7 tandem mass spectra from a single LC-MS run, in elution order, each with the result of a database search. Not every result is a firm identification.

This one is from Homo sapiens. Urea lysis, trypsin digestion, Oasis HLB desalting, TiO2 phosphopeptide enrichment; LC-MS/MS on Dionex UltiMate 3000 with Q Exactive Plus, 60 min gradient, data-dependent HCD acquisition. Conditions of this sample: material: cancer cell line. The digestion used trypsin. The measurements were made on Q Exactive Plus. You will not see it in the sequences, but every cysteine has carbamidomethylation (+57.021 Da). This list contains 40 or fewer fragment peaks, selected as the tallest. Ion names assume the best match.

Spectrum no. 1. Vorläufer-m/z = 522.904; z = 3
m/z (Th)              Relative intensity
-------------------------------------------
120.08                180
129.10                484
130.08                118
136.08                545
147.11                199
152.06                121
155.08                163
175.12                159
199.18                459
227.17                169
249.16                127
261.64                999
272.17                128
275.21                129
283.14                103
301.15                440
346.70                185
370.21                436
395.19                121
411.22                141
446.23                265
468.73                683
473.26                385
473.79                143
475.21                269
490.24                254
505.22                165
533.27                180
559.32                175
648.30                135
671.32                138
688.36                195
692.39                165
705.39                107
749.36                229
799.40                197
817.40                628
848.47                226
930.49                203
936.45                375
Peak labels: {"y1": 147.11, "b4^2+": 261.64, "b6": 692.39, "b6^2+": 346.70, "b7^2+": 411.22, "b8": 936.45, "b8^2+": 468.73, "y1-18": 129.10, "y1-17": 130.08, "y4-98": 370.21, "y5-98": 533.27, "y6-98": 648.30, "precursor-98^3+": 490.24, "immonium Y": 136.08}
Top candidate: HRLDLGEDYPS[+79.9663]GK
Confidence: almost certain

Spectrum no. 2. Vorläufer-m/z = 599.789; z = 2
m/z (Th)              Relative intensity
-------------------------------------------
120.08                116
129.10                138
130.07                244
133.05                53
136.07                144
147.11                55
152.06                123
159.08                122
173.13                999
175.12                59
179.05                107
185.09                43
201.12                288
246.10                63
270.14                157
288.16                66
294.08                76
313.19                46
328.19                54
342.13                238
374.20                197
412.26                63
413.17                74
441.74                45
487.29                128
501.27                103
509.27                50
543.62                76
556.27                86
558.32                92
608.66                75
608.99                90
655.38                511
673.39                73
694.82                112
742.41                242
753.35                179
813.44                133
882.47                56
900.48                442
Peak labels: {"y1": 147.11, "y7": 753.35, "y11^2+": 556.27, "b2": 201.12, "b3": 288.16, "y1-18": 129.10, "y4-98": 374.20, "y5-98": 487.29, "y6-98": 558.32, "y7-98": 655.38, "y7-98^2+": 328.19, "y8-98": 742.41, "y9-98": 813.44, "y10-98": 900.48, "b3-18": 270.14, "a2": 173.13, "int(SP)": 185.09}
Top candidate: SLSASPALGS[+79.9663]TK
Confidence: about even
Could also be: SLSASPALGST[+79.9663]K - less likely
Same sequence; the site is what is uncertain.

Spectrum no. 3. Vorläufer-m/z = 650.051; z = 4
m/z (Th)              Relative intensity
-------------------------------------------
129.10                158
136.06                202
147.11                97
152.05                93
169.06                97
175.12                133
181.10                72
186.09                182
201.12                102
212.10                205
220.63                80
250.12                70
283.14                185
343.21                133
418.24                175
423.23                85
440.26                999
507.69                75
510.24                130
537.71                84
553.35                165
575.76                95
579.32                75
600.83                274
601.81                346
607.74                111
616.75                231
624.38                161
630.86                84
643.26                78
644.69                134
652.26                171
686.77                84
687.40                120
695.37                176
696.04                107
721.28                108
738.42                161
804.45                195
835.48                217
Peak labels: {"y1": 175.12, "y3": 343.21, "y4": 440.26, "y4^2+": 220.63, "y5": 553.35, "y6": 624.38, "y7": 738.42, "y8": 835.48, "y8^2+": 418.24, "b9^2+": 507.69, "b11^2+": 616.75, "b12^2+": 652.26, "y4-17": 423.23, "b11-18^2+": 607.74, "b12-18^2+": 643.26, "b13-18^2+": 686.77, "int(NA)": 186.09, "int(PN)": 212.10, "int(PNA)": 283.14}
Top candidate: AS[+79.9663]PGHSPHYFAASSPTSPNALPPAR
Confidence: less likely
Could also be: ASPGHS[+79.9663]PHYFAASSPTSPNALPPAR - less likely; ASPGHSPHY[+79.9663]FAASSPTSPNALPPAR - less likely
Same sequence; the site is what is uncertain.

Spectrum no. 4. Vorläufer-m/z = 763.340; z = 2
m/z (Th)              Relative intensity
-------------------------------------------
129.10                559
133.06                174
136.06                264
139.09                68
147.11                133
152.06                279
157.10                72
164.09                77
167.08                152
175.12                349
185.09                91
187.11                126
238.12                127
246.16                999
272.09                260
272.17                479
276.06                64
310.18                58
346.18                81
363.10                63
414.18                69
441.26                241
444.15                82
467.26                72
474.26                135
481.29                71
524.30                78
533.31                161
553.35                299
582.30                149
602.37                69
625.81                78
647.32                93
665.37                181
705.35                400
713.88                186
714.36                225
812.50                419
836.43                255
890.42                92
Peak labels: {"y1": 175.12, "y2": 246.16, "y4": 474.26, "y5": 602.37, "y7": 812.50, "y10^2+": 582.30, "y11^2+": 625.81, "b2": 276.06, "b3": 363.10, "y8-98^2+": 441.26, "y10-98^2+": 533.31, "precursor-98^2+": 714.36}
Top candidate: DCSPSS[+79.9663]PLKLDAR
Confidence: highly likely

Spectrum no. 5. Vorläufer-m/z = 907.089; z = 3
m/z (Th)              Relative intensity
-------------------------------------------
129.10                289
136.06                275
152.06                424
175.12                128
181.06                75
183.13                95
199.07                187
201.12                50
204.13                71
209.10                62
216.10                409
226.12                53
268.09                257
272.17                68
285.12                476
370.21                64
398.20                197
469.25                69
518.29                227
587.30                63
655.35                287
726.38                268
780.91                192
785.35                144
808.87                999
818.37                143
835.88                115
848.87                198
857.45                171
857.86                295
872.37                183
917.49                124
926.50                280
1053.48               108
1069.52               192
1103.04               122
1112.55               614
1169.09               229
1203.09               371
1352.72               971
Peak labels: {"y2": 204.13, "y6": 518.29, "y7": 655.35, "y8": 726.38, "y10": 926.50, "y14": 1352.72, "y16^2+": 780.91, "y19^2+": 917.49, "y23^2+": 1112.55, "y24^2+": 1169.09, "b2": 216.10, "y1-18": 129.10, "b2-17": 199.07, "b3-98": 285.12, "b4-98": 398.20, "int(LS)": 201.12, "int(HA)": 209.10}
Top candidate: SQS[+79.9663]LSSTDSSVHAPSEITVAHGSGLGK
Confidence: more likely than not

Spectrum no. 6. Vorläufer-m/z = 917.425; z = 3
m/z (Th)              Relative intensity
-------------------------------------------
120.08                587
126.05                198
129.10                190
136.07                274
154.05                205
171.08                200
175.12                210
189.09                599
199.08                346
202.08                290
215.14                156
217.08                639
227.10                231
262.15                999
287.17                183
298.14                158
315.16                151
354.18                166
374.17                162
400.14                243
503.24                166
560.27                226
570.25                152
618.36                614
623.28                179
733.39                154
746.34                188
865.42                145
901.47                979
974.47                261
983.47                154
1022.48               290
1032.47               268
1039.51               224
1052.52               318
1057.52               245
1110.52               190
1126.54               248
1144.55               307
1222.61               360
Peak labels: {"y1": 175.12, "y2": 262.15, "y5": 618.36, "y6": 733.39, "y8": 901.47, "y18^2+": 1032.47, "y20^2+": 1110.52, "b2": 217.08, "y10-98": 1057.52, "y11-98": 1144.55, "y18-98^2+": 983.47, "b5-18": 400.14, "b7-18": 570.25, "a2": 189.09, "int(SGG)": 202.08, "int(ADK)": 315.16, "immonium Y": 136.07}
Top candidate: SESGGLGVSMVEYVLSSS[+79.9663]PADKLDSR
Confidence: more likely than not
Could also be: SESGGLGVSMVEYVLSS[+79.9663]SPADKLDSR - less likely
Same sequence; the site is what is uncertain.

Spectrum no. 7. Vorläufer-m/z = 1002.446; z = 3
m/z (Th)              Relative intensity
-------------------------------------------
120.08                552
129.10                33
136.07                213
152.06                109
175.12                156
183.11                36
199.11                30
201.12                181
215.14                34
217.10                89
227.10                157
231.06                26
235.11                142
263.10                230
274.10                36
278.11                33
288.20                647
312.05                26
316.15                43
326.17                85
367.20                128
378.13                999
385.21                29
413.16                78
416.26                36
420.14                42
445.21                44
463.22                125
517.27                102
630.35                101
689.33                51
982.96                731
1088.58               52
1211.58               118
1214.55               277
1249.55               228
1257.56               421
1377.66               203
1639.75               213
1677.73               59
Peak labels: {"y1": 175.12, "y2": 288.20, "y4": 517.27, "y5": 630.35, "y9": 1249.55, "y10": 1377.66, "y10^2+": 689.33, "y12": 1639.75, "y15^2+": 982.96, "y19^2+": 1214.55, "b2": 263.10, "b3": 378.13, "a2": 235.11, "int(LS-18)": 183.11, "int(PE-28)": 199.11, "int(LS)": 201.12, "int(PE)": 227.10, "int(DD)": 231.06, "int(SGE)": 274.10, "int(YN)": 278.11, "int(DLS)": 316.15, "int(PEV)": 326.17, "immonium F": 120.08}
Top candidate: FDDLSGEYNPEVFDKTY[+79.9663]QFLNDIR
Confidence: highly likely